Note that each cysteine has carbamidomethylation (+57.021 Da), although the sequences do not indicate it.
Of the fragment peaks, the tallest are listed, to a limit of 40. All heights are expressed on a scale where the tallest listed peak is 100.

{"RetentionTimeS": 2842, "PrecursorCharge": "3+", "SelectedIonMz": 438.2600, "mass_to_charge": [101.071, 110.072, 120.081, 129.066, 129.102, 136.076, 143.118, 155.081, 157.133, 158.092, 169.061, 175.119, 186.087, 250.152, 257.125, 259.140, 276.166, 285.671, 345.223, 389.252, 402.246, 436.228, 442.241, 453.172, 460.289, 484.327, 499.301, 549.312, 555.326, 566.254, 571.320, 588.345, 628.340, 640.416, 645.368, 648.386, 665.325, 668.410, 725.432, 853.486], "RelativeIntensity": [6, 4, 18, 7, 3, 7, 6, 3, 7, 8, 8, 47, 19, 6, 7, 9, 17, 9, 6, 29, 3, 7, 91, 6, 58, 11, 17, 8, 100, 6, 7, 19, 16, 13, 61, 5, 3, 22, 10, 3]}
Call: RLGDLLGQALTR (confidence 99%)
Theoretical neutral mass: 1311.7623 Da
Explained intensity: 80%
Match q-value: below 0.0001
Source protein: Phosphoenolpyruvate carboxylase (argE, Q0RT35)
Position in protein: 77-88
Organism: Frankia alni
Observed mass: 1311.758 Da
Order not shown by the fragments: R1-D4
Annotated peaks: [(175.119, "y1"), (276.166, "y2"), (389.252, "y3"), (460.289, "y4"), (588.345, "y5"), (645.368, "y6"), (442.241, "b4"), (555.326, "b5"), (668.410, "b6"), (725.432, "b7"), (853.486, "b8"), (158.092, "y1-NH3"), (259.140, "y2-NH3"), (571.320, "y5-NH3"), (285.671, "y5-H2O++"), (628.340, "y6-NH3"), (640.416, "a6"), (186.087, "GQ internal"), (257.125, "GQA internal"), (101.071, "imm Q")]

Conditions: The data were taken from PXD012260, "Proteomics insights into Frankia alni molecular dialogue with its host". The sample derives from Frankia alni ACN14a. Cleaved with trypsin. Run on Q Exactive.